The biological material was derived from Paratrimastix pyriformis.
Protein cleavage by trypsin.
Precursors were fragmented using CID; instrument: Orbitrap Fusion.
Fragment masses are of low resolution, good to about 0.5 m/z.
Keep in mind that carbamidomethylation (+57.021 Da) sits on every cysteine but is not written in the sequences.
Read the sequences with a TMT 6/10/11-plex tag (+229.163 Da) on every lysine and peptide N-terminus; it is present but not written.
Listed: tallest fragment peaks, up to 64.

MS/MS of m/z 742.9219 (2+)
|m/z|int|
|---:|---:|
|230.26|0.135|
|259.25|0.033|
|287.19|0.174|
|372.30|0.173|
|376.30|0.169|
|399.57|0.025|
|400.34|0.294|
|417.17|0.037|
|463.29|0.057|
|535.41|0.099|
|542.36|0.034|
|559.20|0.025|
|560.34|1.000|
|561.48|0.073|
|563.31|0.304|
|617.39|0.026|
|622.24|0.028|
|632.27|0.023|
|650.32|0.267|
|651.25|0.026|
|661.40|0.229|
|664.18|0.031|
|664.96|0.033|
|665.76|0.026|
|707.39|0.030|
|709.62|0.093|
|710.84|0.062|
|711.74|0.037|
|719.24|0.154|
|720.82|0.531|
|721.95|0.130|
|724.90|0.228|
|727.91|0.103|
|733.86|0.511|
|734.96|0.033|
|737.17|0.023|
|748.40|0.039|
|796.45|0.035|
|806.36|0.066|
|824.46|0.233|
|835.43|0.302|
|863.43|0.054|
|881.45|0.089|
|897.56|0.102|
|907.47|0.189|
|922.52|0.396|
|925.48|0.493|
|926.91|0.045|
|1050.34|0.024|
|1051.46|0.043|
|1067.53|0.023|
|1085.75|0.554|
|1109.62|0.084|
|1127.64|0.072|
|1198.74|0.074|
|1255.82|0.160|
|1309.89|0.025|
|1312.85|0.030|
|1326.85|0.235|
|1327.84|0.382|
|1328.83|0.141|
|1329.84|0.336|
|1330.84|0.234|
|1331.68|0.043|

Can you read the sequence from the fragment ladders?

The precursor appears at m/z 742.9219 with charge 2+; its neutral mass is 1483.829 Da.

With water plus a proton (19.018) as the starting point, the y ladder from the C-terminus reads:
y1 376.30: +357.28 = K(+229.16)
y2 463.29: +86.99 = S
y3 560.34: +97.05 = P
y4 661.40: +101.06 = T
y5 748.40: +87.00 = S
y6 835.43: +87.03 = S
y7 922.52: +87.09 = S
y8 1085.75: +163.23 = Y
y9 1198.74: +112.99 = L/I
MH+ exceeds the last y ion by 286.10, corresponding to G with the terminal +229.16

b ions, from the N-terminus, starting at a proton (1.007):
b1 287.19: +286.18 = G with the terminal +229.16
b2 400.34: +113.15 = L/I
b3 563.31: +162.97 = Y
b4 650.32: +87.01 = S
b6 824.46: +174.14 = possibly S + S
b7 925.48: +101.02 = T
b9 1109.62: +184.14 = a gap that may be A + L/I, or P + S (this step gives no order)
Taking water and the last b ion from MH+ leaves 357.21 = K(+229.16)

The match is the peptide GIYSSSTPSK. Its calculated mass is 1483.829 Da. These steps cannot tell L from I.

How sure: 0.99
Fragment assignments:
376.30 y1
463.29 y2
560.34 y3
661.40 y4
748.40 y5
835.43 y6
922.52 y7
1085.75 y8
1198.74 y9
287.19 b1
400.34 b2
563.31 b3
650.32 b4
824.46 b6
925.48 b7
1109.62 b9
542.36 y3-H2O
1067.53 y8-H2O
632.27 b4-H2O
806.36 b6-H2O
907.47 b7-H2O
259.25 a1
372.30 a2
535.41 a3
796.45 a6
733.86 prec-H2O^2
561.48 y3 isotope
651.25 b4 isotope